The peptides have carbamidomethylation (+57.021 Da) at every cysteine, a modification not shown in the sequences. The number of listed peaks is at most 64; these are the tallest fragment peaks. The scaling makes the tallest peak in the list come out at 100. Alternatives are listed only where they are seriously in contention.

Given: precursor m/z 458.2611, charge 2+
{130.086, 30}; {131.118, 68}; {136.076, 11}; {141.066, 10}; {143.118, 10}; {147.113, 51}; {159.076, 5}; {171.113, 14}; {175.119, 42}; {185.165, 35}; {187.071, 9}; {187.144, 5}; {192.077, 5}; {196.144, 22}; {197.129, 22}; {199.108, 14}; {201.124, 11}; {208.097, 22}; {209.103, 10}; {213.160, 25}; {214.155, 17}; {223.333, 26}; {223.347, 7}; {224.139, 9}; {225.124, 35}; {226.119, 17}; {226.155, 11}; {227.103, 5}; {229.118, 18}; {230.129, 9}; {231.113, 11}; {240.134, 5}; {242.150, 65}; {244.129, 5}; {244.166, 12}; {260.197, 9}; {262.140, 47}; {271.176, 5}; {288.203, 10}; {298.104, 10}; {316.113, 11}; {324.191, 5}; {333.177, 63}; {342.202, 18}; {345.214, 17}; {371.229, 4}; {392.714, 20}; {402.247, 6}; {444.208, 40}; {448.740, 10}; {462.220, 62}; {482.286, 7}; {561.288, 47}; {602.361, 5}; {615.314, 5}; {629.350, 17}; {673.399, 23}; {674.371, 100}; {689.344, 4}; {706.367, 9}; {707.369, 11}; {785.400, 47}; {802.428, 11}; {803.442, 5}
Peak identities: 147.113 = y1, 262.140 = y2, 333.177 = y3, 462.220 = y4, 561.288 = y5, 674.371 = y6, 802.428 = y7, 242.150 = b2, 130.086 = y1-NH3, 244.129 = y2-H2O, 444.208 = y4-H2O, 785.400 = y7-NH3, 392.714 = y7-H2O 2+, 224.139 = b2-H2O, 225.124 = b2-NH3, 214.155 = a2, 159.076 = AD-CO internal, 185.165 = LV-CO internal, 187.071 = AD internal, 201.124 = VE-CO internal, 213.160 = LV internal, 229.118 = VE internal, 298.104 = EAD-H2O internal, 316.113 = EAD internal, 324.191 = LVE-H2O internal, 342.202 = LVE internal
Best match: LQLVEADK (near certain, 99%)
Modified residues: none | Molecular formula: C40H70N10O14 | Precursor mass error: +0.4 ppm | Source protein: V-type proton ATPase subunit E (KK1_041161, A0A151R4Y6) | Location: 41-48 | Species: Cajanus cajan

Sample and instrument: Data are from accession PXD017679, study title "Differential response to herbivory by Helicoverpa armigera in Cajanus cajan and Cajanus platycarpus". The sample was taken from Cajanus cajan. Sample details: material: leaf. Cleaved with trypsin. Run on Q Exactive HF.